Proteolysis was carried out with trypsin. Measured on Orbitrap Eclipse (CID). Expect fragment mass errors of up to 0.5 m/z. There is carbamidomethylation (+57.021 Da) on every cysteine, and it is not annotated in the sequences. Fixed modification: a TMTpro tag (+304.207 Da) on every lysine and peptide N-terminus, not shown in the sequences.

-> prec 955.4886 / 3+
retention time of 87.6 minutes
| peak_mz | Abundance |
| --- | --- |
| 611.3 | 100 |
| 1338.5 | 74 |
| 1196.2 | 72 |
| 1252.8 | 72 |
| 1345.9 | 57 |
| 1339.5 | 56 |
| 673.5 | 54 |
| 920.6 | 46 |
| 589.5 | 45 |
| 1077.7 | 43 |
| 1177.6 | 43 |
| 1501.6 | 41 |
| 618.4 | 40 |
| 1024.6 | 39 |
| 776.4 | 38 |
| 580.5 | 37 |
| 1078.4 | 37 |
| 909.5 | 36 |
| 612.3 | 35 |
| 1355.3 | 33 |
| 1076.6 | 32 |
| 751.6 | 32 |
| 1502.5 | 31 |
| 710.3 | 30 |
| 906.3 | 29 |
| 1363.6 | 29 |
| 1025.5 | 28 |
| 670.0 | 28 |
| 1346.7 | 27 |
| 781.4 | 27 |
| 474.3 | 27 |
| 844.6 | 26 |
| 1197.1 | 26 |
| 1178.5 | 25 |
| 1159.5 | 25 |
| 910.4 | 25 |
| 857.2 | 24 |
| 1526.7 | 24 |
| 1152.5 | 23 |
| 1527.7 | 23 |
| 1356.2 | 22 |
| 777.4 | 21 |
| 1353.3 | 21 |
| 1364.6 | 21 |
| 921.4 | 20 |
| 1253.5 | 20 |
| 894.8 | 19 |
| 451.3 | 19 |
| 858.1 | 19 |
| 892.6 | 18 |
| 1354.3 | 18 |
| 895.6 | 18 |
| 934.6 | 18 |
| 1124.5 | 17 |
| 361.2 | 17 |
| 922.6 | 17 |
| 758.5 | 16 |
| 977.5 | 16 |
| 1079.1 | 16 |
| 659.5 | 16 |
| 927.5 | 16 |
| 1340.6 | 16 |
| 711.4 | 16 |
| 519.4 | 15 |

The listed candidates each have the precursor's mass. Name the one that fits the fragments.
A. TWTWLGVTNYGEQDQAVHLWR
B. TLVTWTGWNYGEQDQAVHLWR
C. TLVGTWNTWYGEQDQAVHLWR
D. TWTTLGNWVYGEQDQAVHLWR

C, TLVGTWNTWYGEQDQAVHLWR.

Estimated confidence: 99%
Peak annotations: 361.2 [y2]; 474.3 [y3]; 611.3 [y4]; 710.3 [y5]; 781.4 [y6]; 909.5 [y7]; 1024.6 [y8]; 1152.5 [y9]; 1338.5 [y11]; 670.0 [y11^2]; 1501.6 [y12]; 751.6 [y12^2]; 844.6 [y13^2]; 894.8 [y14^2]; 1124.5 [y18^2]; 519.4 [b2]; 618.4 [b3]; 776.4 [b5]; 1076.6 [b7]; 1177.6 [b8]; 1363.6 [b9]; 1526.7 [b10]; 857.2 [b12^2]; 1196.2 [b18^2]; 1252.8 [b19^2]; 1345.9 [b20^2]; 758.5 [b5-H2O]; 1159.5 [b8-H2O]; 612.3 [y4+i]; 711.4 [y5+i]; 777.4 [b5+i]; 910.4 [y7+i]; 1025.5 [y8+i]; 1178.5 [b8+i]; 1339.5 [y11+i]; 1364.6 [b9+i]; 1502.5 [y12+i]; 1527.7 [b10+i]